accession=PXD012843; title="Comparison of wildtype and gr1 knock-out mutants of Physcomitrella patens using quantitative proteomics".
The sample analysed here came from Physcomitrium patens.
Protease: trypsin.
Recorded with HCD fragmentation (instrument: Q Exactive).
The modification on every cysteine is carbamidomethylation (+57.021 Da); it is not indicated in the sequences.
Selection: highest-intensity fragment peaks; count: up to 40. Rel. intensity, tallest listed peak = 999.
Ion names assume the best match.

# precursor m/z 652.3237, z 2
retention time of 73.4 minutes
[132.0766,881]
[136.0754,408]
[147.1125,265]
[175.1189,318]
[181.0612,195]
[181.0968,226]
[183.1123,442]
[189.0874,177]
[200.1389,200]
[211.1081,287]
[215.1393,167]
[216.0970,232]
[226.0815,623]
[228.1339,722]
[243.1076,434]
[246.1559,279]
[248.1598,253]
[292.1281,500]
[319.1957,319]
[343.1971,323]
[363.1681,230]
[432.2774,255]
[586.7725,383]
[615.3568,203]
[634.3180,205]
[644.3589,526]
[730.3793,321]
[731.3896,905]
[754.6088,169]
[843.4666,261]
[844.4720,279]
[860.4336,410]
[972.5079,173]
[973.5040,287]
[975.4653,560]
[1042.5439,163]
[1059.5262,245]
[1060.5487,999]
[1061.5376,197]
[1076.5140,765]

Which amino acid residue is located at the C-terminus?
That is lysine (K).

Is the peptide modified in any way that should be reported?
The answer is no.

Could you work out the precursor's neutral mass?
It is 1302.633 Da, since (m/z − 1.00728) × 2 gives that value.

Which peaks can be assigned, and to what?
147.1125 is y1 +K | 248.1598 is y2 +T | 319.1957 is y3 +A | 432.2774 is y4 +I | 644.3589 is y6 +PD | 731.3896 is y7 +S | 860.4336 is y8 +E | 975.4653 is y9 +D | 1076.5140 is y10 +T | 228.1339 is b2 +LN | 586.7725 is y11-H2O++ | 211.1081 is b2-NH3 | 200.1389 is a2

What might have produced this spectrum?
LNTDESPDIATK
Probability correct: 0.99
Likely interfering peptide: NQSELDQQLAR, charge 2, m/z 651.33; its peaks: 175.1189 is y1 | 243.1076 is b2 | 246.1559 is y2 | 615.3568 is y5 | 730.3793 is y6 | 843.4666 is y7 | 972.5079 is y8